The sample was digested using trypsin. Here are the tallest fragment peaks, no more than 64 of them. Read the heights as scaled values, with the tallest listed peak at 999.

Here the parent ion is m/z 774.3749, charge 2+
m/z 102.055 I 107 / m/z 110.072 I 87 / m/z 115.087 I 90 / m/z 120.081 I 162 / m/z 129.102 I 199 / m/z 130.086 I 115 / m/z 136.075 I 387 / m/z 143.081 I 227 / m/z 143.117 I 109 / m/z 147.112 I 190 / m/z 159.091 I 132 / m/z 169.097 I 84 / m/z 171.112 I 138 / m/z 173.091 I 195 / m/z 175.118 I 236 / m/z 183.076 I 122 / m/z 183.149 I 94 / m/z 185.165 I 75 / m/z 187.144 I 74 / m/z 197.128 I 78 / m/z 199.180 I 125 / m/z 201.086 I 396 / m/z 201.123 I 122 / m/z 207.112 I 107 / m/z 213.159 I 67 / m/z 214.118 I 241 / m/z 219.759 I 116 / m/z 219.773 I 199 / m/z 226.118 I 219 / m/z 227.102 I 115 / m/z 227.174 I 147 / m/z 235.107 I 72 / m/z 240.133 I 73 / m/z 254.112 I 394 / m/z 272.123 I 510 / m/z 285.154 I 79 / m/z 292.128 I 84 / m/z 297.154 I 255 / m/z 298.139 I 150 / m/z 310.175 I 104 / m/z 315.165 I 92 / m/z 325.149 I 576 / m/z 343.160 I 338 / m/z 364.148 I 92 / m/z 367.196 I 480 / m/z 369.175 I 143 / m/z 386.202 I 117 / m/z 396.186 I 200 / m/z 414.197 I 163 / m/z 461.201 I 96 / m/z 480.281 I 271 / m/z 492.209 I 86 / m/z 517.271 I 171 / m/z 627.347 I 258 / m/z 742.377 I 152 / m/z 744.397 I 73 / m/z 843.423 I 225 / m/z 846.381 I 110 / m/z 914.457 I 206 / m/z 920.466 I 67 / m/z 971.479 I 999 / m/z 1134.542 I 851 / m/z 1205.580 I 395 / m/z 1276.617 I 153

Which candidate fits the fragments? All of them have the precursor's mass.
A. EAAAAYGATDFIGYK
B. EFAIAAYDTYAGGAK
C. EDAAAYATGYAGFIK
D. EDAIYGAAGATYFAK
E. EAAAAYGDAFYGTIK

A
Matched b and y ion counts: 16 for A, 1 for B, 1 for C, 1 for D and 10 for E.

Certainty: confident, 99%
Assignments: 971.479 -> y9; 1134.542 -> y10; 325.149 -> b4-H2O; 272.123 -> b3; 367.196 -> y3; 201.086 -> b2; 1205.580 -> y11; 254.112 -> b3-H2O; 136.075 -> imm Y; 343.160 -> b4; 480.281 -> y4; 627.347 -> y5; 214.118 -> internal-AAA; 143.081 -> internal-AA; 843.423 -> y7; 914.457 -> y8; 396.186 -> b5-H2O; 129.102 -> y1-H2O; 173.091 -> a2; 147.112 -> y1; 414.197 -> b5; 120.081 -> imm F; 1276.617 -> y12; 742.377 -> y6; 171.112 -> internal-IG; 183.076 -> b2-H2O; 386.202 -> a5; 130.086 -> y1-NH3; 143.117 -> internal-IG-CO; 207.112 -> internal-AY-CO; 102.055 -> a1; 310.175 -> y2; 364.148 -> internal-TDF; 315.165 -> a4; 115.087 -> internal-AA-CO; 292.128 -> internal-AYG; 285.154 -> internal-AAAA; 235.107 -> internal-AY